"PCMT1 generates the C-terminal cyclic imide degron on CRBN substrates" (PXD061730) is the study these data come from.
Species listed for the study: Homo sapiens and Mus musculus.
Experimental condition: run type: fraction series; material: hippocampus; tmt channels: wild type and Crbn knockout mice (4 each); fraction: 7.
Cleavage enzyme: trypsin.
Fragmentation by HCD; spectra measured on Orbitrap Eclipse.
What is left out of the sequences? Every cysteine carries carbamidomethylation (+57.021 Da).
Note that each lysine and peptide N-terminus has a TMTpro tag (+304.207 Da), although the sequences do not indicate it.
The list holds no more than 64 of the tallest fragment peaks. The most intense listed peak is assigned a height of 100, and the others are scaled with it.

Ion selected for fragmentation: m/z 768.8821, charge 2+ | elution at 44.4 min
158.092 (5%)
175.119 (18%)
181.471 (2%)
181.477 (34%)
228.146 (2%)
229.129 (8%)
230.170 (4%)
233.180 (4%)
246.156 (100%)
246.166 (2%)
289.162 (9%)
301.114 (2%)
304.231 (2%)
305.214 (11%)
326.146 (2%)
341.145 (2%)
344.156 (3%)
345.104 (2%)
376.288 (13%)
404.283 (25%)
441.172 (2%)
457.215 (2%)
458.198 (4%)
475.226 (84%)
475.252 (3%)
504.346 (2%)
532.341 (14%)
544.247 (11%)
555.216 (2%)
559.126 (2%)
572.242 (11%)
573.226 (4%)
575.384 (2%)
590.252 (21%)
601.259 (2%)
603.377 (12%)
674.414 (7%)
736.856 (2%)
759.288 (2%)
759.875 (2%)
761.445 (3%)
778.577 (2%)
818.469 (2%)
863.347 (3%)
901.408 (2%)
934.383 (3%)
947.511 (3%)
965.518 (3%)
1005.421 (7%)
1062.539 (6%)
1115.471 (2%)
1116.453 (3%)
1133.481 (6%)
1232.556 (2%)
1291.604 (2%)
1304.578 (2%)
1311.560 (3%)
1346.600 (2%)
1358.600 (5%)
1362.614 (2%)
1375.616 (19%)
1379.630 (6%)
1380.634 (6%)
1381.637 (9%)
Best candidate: VQAASGEN[Deamidated]GGDAR, probability 99%
Calculated monoisotopic mass: 1535.7501 Da; Share of listed intensity explained: 73%; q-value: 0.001; Order not fixed by the main ion series: G9-D11
Annotated peaks: {"y2": 246.156, "y5": 475.226, "b1": 404.283, "y6": 590.252, "y1": 175.119, "b2": 532.341, "a1": 376.288, "b3": 603.377, "tag ion": 305.214, "y6-H2O": 572.242, "y2-NH3": 229.129, "b4": 674.414, "y11": 1005.421, "y12": 1133.481, "b8": 1062.539, "y1-NH3": 158.092, "y5-NH3": 458.198, "y6-NH3": 573.226, "b7": 947.511, "y9": 863.347, "y3-NH3": 344.156, "y12-NH3": 1116.453, "y10": 934.383, "b5": 761.445, "a3": 575.384, "b6": 818.469, "int. GGDA": 301.114, "y12-H2O": 1115.471, "precursor-H2O++": 759.875, "b11": 1291.604, "a2": 504.346, "y5-H2O": 457.215, "int. N[Deamidated]GGD": 345.104, "y2-H2O": 228.146, "y8-NH3": 759.288}